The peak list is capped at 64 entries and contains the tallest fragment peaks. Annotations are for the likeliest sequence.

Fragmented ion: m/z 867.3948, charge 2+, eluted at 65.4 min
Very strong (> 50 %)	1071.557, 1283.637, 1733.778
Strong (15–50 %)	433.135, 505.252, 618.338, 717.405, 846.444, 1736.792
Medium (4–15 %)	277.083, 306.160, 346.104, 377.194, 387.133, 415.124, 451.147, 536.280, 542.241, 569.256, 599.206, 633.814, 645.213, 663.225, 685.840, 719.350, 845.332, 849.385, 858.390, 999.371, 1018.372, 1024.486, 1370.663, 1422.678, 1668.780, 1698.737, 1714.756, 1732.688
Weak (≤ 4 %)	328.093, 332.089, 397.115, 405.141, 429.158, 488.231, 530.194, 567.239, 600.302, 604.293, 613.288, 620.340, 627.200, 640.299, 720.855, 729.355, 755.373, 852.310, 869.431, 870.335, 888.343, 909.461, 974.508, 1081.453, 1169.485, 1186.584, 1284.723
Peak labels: b(2) at 277.083 | y(2) at 306.160 | b(3)-H2O at 346.104 | y(3) at 377.194 | b(4)-H2O at 433.135 | b(4) at 451.147 | y(4)-NH3 at 488.231 | y(4) at 505.252 | b(5)-H2O at 530.194 | y(9) 2+ at 536.280 | int(PDPQE) at 567.239 | y(5) at 618.338 | y(11)-NH3 2+ at 633.814 | b(6)-H2O at 645.213 | b(6) at 663.225 | y(12) 2+ at 685.840 | y(6) at 717.405 | y(13) 2+ at 729.355 | y(7) at 846.444 | prec-H2O 2+ at 858.390 | b(8)-H2O at 870.335 | b(8) at 888.343 | y(8) at 974.508 | b(9)-H2O at 999.371 | y(9) at 1071.557 | y(10) at 1186.584 | y(11) at 1283.637 | y(12) at 1370.663 | prec at 1733.778
Match: EM[Oxidation]SSPDPQEVLQAMR
Probability correct: 99%
Calculated monoisotopic mass: 1732.7760 Da; Mass error: -0.6 ppm; Explained intensity: 71%; Cleavages seen: 12 of 14; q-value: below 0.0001; Precursor neutral mass: 1732.775 Da

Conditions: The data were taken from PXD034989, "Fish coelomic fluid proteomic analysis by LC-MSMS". The peptides come from proteins digested with trypsin. Which instrument? timsTOF Pro.